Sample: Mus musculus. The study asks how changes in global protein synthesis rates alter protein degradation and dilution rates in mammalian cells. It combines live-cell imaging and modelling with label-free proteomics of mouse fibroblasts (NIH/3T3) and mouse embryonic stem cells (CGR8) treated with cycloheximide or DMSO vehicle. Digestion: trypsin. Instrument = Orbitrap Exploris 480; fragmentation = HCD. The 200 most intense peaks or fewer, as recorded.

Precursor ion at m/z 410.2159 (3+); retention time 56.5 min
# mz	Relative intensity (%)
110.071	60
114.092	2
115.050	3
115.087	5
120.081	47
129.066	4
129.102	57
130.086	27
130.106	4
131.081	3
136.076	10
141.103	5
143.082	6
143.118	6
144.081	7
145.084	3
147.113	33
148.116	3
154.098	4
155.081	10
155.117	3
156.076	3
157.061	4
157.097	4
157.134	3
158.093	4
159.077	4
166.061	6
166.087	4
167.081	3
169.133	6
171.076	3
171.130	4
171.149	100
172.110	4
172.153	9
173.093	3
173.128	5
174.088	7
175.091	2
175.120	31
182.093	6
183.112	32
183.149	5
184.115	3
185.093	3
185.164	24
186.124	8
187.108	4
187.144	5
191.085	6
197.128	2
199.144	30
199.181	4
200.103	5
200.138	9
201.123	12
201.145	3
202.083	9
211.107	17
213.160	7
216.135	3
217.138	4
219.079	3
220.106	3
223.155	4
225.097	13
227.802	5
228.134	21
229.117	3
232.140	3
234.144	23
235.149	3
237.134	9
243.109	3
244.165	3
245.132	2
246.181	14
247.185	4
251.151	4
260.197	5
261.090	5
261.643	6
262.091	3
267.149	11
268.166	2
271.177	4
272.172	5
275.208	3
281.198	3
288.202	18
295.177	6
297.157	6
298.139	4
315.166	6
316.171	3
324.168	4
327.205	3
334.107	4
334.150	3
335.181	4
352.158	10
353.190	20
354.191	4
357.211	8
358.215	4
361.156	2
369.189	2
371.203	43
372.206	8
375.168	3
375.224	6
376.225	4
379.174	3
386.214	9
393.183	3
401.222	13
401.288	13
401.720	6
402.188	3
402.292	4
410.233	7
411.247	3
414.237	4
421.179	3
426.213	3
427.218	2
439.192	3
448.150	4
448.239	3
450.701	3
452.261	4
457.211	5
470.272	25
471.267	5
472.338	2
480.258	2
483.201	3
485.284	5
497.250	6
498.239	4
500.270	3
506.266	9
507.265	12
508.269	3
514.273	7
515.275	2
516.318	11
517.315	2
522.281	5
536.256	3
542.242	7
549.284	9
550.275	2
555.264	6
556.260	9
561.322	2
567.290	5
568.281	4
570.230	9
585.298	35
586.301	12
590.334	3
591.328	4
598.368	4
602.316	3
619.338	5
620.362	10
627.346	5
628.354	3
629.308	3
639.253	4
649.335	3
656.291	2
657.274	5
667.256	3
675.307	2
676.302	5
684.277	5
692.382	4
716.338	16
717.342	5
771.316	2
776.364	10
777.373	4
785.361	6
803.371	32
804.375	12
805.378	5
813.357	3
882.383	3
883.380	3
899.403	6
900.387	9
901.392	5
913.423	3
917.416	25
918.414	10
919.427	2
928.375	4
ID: VVLNSMDVHSK
Match probability: 0.99
Calculated monoisotopic mass: 1227.6282 Da
Precursor error: -1.9 ppm
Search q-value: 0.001
Protein's organism: Mus musculus
Matched peaks: 171.149 (a2); 110.071 (Imm-H); 129.102 (y1-H2O); 371.203 (y3); 585.298 (y5); 147.113 (y1); 803.371 (y7); 199.144 (b2); 130.086 (y1-NH3); 917.416 (y8); 470.272 (y4); 185.164 (internal-VL-CO); 234.144 (y2); 228.134 (internal-LN); 353.190 (y3-H2O); 716.338 (y6); 225.097 (internal-HS); 804.375 (y7 13C); 586.301 (y5 13C); 918.414 (y8 13C); 200.138 (internal-LN-CO); 900.387 (y8-NH3); 237.134 (internal-VH); 172.153 (a2 13C); 202.083 (internal-NS); 372.206 (y3 13C); 213.160 (internal-VL); 174.088 (internal-NS-CO); 785.361 (y7-H2O); 191.085 (internal-SM-CO); 297.157 (internal-LNS-H2O); 315.166 (internal-LNS); 899.403 (y8-H2O); 901.392 (y8-NH3 13C); 805.378 (y7 13C2); 567.290 (y5-H2O); 717.342 (y6 13C); 452.261 (y4-H2O); 448.150 (internal-NSMD); 130.106 (y1-H2O 13C); 324.168 (internal-VHS); 414.237 (internal-VLNS); 334.107 (internal-SMD); 354.191 (y3-H2O 13C); 219.079 (internal-SM); 216.135 (y2-H2O); 148.116 (y1 13C); 439.192 (internal-DVHS); 483.201 (internal-MDVH); 393.183 (y7-H2O²⁺); 450.701 (y8-NH3²⁺); 235.149 (y2 13C); 402.188 (y7²⁺)